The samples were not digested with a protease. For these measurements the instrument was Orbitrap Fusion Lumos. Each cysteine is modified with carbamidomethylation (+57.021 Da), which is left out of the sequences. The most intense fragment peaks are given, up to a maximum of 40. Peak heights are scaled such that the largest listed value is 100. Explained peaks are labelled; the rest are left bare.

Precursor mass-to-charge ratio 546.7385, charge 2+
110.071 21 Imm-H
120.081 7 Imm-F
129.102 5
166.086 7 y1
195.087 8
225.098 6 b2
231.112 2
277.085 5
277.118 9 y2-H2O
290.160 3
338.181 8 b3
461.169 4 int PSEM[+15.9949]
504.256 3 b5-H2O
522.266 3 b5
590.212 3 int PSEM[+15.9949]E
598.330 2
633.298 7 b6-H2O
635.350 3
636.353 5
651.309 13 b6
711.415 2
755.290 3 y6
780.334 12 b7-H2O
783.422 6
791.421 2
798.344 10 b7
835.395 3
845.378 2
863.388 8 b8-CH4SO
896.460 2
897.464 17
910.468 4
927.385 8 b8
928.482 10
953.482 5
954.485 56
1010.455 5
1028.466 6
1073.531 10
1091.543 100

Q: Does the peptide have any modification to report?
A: Yes. Reportable: oxidation on M7.

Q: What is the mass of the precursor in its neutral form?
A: The m/z less the proton mass (1.00728), all multiplied by 2, is 1091.462 Da.

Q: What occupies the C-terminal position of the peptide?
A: Phenylalanine, written F.

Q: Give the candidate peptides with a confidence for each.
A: HSIPSEM[+15.9949]EF (prob. 0.99)